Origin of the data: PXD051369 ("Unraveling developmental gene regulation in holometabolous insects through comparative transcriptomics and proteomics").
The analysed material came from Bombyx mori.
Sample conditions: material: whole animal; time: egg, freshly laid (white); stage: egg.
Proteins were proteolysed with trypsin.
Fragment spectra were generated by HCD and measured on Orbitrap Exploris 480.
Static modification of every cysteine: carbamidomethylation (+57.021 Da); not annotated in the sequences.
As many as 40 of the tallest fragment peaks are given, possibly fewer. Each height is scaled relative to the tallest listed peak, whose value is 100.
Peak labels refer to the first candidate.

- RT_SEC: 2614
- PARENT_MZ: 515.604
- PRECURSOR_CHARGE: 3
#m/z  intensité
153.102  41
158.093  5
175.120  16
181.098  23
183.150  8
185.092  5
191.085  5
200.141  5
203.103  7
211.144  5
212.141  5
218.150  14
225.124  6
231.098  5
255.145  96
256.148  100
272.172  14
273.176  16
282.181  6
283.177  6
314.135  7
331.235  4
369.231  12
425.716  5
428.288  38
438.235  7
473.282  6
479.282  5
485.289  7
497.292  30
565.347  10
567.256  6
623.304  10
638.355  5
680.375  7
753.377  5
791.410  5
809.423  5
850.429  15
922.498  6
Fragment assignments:
218.150	y2 +AK
331.235	y3 +L
428.288	y4 +P
565.347	y5 +H
283.177	y5 2+
680.375	y6 +N(deam)
809.423	y7 +E
922.498	y8 +L
623.304	b5
200.141	y2-H2O
791.410	y7-H2O
Interpretation: KYTTELEN(deam)HPLAK
Confidence: 0.99
PTMs: deamidation on N8
Chemical formula: C69H109N17O23
Monoisotopic mass: 1543.7882 Da
Bond coverage: 7 of 12